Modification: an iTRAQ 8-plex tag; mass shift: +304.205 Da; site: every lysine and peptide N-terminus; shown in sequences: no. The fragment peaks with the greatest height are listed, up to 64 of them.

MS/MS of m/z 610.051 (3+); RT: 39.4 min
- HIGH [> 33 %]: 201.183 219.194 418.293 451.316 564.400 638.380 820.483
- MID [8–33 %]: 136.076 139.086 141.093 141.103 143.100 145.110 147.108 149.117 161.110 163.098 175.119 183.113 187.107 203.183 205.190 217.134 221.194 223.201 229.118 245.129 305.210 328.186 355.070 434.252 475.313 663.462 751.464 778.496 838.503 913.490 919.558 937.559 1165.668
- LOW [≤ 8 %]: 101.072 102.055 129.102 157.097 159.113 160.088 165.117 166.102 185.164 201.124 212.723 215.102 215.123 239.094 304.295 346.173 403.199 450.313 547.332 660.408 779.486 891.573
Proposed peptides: {"LGYISVIDVLK": 0.99}
Explained intensity: 54%; Backbone bonds with an ion: 10 of 10; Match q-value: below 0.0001; From protein: Ankyrin 1, erythrocytic b (ANK1, A0A3Q1FFC6); Protein's organism: Acanthochromis polyacanthus
Ions assigned:
- y1, 451.32
- y2, 564.40
- y3, 663.46
- y4, 778.50
- y5, 891.57
- b1, 418.29
- b2, 475.31
- b3, 638.38
- b4, 751.46
- b5, 838.50
- b6, 937.56
- b8, 1165.67
- b5-H2O, 820.48
- b6-H2O, 919.56
- internal SV-CO, 159.11
- internal IS-H2O, 183.11
- internal SV, 187.11
- internal IS, 201.12
- internal DV, 215.10
- internal ID, 229.12
- internal VID, 328.19
- imm. Y, 136.08
- intact tag, 305.21

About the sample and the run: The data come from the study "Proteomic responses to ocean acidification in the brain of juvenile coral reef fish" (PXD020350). The sample derives from Acanthochromis polyacanthus. Sample details: material: whole brain; time: juvenile, 5 weeks old; extract: protein, tryptic peptides, SCX fractionated; mixed channels: control and elevated CO2 (short-term, long-term, inter-generational) for sensitive and tolerant parental phenotypes. The enzyme used for digestion was trypsin. Recorded on Q Exactive HF.